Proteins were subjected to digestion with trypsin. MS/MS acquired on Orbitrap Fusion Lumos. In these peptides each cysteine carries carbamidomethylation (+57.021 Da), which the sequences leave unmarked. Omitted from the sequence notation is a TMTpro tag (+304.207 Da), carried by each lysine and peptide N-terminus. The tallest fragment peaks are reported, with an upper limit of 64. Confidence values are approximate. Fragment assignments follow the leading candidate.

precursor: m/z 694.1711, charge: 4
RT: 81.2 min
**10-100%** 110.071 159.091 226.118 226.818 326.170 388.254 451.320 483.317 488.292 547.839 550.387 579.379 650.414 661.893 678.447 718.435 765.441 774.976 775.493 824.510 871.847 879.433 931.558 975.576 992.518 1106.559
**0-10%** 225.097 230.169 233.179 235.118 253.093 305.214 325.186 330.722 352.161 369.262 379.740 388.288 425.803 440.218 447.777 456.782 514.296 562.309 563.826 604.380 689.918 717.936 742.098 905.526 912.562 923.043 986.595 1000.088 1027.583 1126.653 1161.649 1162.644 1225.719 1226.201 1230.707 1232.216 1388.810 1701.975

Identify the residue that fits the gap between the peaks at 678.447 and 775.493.
A gap of 97.046 fits proline (P), residue mass 97.053.

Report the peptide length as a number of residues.
A total of 16 residues.

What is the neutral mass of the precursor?
2772.655 Da, the result of (m/z minus 1.00728) times 4.

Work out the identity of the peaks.
  775.493 y4
  718.435 b7(2+)
  661.893 b6(2+)
  774.976 b8(2+)
  451.320 y1
  550.387 y2
  388.254 y4(2+)
  931.558 b11(2+)
  110.071 imm. H
  824.510 b9(2+)
  483.317 b3(2+)
  678.447 y3
  226.118 int PQ
  547.839 b4(2+)
  456.782 y5(2+)
  379.740 y4-17(2+)
  689.918 precursor-17(4+)
  604.380 b5(2+)
  742.098 b14(3+)
  1027.583 y6
  717.936 y10-17(2+)
  369.262 b1(2+)
  912.562 y5
  225.097 int DH-28
  325.186 int PQV
  352.161 int VDH
  1225.719 y8
  425.803 b2(2+)
  305.214 tag ion
  514.296 y6(2+)
  563.826 y7(2+)
  923.043 b11-17(2+)
  1126.653 y7
  253.093 int DH
  1000.088 b12(2+)
  235.118 int HP

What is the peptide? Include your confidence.
KLDELDLIVVDHPQVK
Match confidence: 99%
Likely also present: QEMWINPLDAQK (3+), giving y2 579.379, y3 650.414, y4 765.441, b4 879.433, y6 975.576, b5 992.518, b6 1106.559